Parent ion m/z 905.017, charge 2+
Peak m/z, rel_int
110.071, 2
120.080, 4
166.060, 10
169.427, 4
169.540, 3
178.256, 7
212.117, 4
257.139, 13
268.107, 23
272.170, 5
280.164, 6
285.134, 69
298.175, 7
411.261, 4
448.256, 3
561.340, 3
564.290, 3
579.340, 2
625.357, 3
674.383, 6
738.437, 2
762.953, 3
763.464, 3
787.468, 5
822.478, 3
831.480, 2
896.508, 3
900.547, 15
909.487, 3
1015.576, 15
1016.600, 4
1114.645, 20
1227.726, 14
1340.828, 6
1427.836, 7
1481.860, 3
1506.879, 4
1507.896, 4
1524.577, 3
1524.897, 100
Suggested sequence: FHPSLLVDLLTSLTPR (prob. 99%)
Intensity explained: 79%; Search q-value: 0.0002; Neutral mass: 1808.019 Da
Interpreted peaks: {"272.170": "y2", "674.383": "y6", "787.468": "y7", "900.547": "y8", "1015.576": "y9", "1114.645": "y10", "1227.726": "y11", "1427.836": "y13", "1524.897": "y14", "762.953": "y14++", "831.480": "y15++", "285.134": "b2", "909.487": "b8", "1506.879": "y14-H2O", "822.478": "y15-H2O++", "564.290": "b5-H2O", "257.139": "a2", "896.508": "parent-NH3++", "280.164": "internal PSL-H2O", "298.175": "internal PSL", "411.261": "internal PSLL", "625.357": "internal PSLLVD", "110.071": "imm H", "120.080": "imm F"}

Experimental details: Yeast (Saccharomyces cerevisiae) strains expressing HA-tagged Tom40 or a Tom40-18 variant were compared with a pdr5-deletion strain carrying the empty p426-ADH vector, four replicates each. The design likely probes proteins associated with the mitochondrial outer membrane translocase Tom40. Sample conditions: organism: Saccharomyces cerevisiae. The digest was prepared with trypsin. Acquired with HCD fragmentation.